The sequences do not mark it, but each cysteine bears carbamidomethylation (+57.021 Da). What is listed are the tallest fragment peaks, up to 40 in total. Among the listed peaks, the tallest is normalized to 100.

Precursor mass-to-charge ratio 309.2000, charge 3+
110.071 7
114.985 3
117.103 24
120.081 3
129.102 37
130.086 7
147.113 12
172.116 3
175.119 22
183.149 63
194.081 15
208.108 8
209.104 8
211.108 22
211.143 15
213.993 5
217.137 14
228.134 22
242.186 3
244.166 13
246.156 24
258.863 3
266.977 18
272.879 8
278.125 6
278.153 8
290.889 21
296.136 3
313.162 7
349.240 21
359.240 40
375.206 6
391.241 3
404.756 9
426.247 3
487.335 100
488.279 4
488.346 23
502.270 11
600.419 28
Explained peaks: y1 175.119, internal PI-CO 183.149, b2-NH3 211.108, internal PI 211.143, b2 228.134, internal IK 242.186, y2 246.156, y6^2+ 349.240, y3 359.240, y7-NH3^2+ 404.756, y4 487.335, y5 600.419
Best hit: VQPIKLAR selected as M+1
Confidence: favoured
Not ruled out: VQ(+0.98)PIKLAR, outside chance
Source protein: Small ribosomal subunit protein eS28 (RPS28, P62857) | Residues: 6-13 | Measured neutral mass: 924.578 Da (M+1 peak)

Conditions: The sample was taken from Homo sapiens. The protease here was trypsin. Fragmentation was carried out by HCD.